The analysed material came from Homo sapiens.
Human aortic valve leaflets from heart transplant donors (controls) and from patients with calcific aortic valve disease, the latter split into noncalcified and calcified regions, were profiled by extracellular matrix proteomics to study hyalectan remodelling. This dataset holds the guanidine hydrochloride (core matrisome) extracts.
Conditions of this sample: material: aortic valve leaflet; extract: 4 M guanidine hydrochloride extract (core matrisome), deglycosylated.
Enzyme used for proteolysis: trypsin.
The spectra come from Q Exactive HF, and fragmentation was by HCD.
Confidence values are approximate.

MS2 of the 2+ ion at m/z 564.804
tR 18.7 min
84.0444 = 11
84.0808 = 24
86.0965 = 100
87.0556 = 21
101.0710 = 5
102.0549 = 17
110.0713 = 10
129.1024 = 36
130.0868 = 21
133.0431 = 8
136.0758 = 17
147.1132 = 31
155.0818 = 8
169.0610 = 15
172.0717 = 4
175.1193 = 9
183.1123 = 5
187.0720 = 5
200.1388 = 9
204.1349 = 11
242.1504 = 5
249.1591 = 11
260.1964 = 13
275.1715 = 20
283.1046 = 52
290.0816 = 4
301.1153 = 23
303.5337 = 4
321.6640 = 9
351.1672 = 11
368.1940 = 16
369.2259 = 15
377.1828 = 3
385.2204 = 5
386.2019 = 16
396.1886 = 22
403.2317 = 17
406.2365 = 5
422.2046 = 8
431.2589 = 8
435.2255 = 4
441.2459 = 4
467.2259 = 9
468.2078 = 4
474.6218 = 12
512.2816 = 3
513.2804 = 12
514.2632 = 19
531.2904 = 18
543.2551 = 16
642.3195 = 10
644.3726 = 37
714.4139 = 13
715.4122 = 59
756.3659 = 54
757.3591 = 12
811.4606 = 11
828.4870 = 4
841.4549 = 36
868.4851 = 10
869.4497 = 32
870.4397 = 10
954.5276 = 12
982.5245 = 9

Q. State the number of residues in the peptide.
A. 11 residues.

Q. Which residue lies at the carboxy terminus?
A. K, lysine.

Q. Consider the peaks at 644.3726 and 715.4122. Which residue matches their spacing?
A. The separation is 71.0396, consistent with alanine (A) at residue mass 71.0371.

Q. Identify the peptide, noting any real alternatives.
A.
  EGNLAIQQAGK (confidence 99%)

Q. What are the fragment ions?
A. 84.0444 (immonium E-H2O), 84.0808 (immonium K-NH3), 86.0965 (immonium L/I), 87.0556 (immonium N), 101.0710 (immonium Q), 102.0549 (a1), 129.1024 (y1-H2O), 130.0868 (y1-NH3), 147.1132 (y1), 169.0610 (b2-H2O), 172.0717 (GN internal), 187.0720 (b2), 204.1349 (y2), 242.1504 (IQ internal), 275.1715 (y3), 283.1046 (b3-H2O), 301.1153 (b3), 385.2204 (y4-H2O), 386.2019 (y4-NH3), 396.1886 (b4-H2O), 403.2317 (y4), 406.2365 (y8-NH3++), 441.2459 (AIQQ internal), 467.2259 (b5-H2O), 468.2078 (b5-NH3), 514.2632 (y5-NH3), 531.2904 (y5), 644.3726 (y6), 715.4122 (y7)

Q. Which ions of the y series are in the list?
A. y1, y2, y3, y4, y5, y6 and y7.